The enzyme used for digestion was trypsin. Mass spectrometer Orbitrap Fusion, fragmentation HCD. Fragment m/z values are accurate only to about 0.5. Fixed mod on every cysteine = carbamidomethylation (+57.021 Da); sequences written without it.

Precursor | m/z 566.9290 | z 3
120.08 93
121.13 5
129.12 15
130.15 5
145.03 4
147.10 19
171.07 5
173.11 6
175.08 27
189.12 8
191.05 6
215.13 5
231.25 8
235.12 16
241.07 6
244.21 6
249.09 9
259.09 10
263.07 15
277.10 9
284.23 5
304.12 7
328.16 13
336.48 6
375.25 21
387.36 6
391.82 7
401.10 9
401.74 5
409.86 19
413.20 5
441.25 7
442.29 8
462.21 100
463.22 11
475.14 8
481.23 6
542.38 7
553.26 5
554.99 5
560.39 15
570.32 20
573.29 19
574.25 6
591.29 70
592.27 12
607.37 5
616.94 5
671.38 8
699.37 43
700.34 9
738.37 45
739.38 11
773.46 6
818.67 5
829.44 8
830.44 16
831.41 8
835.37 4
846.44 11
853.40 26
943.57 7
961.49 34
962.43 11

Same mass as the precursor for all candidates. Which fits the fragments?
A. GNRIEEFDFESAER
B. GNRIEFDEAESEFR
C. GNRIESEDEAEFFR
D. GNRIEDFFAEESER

Answer A: GNRIEEFDFESAER.

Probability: 0.99
Peak assignments:
120.08 → F immonium
175.08 → y1
304.12 → y2
328.16 → b3
375.25 → y3
441.25 → b4
462.21 → y4
463.22 → y4 M+1
481.23 → b8^2
553.26 → b5-NH3
554.99 → b9^2
570.32 → b5
573.29 → y5-H2O
591.29 → y5
592.27 → y5 M+1
671.38 → a6
699.37 → b6
700.34 → b6 M+1
738.37 → y6
739.38 → y6 M+1
829.44 → b7-NH3
835.37 → y7-H2O
846.44 → b7
853.40 → y7
961.49 → b8
962.43 → b8 M+1